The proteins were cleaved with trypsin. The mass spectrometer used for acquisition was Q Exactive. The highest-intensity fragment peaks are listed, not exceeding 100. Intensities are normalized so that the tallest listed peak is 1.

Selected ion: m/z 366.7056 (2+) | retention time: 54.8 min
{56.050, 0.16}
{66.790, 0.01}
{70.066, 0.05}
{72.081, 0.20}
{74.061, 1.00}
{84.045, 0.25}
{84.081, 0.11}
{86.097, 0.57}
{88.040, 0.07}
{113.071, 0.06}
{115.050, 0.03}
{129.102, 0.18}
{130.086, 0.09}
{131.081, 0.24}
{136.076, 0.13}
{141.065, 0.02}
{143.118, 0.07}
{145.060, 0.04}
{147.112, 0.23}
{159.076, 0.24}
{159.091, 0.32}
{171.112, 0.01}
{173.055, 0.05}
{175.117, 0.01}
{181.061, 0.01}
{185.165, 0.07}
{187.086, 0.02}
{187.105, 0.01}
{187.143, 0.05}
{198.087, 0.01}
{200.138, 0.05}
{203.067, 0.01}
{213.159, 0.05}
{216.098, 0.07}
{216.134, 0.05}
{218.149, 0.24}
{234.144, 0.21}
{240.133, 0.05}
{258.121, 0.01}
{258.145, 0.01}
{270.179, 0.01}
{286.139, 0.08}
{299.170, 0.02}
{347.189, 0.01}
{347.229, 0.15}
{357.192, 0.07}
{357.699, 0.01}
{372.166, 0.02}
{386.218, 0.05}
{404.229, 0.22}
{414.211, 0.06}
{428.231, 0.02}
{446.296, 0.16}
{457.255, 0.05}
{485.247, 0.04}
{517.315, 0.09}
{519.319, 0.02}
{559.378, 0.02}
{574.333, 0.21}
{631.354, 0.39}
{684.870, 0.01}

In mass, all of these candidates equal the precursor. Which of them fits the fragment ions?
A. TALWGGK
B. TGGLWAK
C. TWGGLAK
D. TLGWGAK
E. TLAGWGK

TGGLWAK, labeled B. Count the b and y ions that match: 2 for A, 8 for B, 3 for C, 3 for D and 2 for E.

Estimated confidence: secure
Identified fragments: [(74.061, "a1"), (84.081, "imm(K-NH3)"), (86.097, "imm(L/I)"), (115.050, "GG internal"), (129.102, "y1-H2O"), (130.086, "y1-NH3"), (131.081, "a2"), (141.065, "b2-H2O"), (143.118, "GL-CO internal"), (147.112, "y1"), (159.076, "b2"), (159.091, "imm(W)"), (171.112, "GL internal"), (198.087, "b3-H2O"), (200.138, "y2-H2O"), (216.098, "b3"), (218.149, "y2"), (258.121, "WA internal"), (357.192, "GLW internal"), (357.699, "precursor-H2O^2+"), (386.218, "y3-H2O"), (404.229, "y3"), (414.211, "GGLW internal"), (428.231, "GLWA internal"), (517.315, "y4"), (574.333, "y5"), (631.354, "y6")]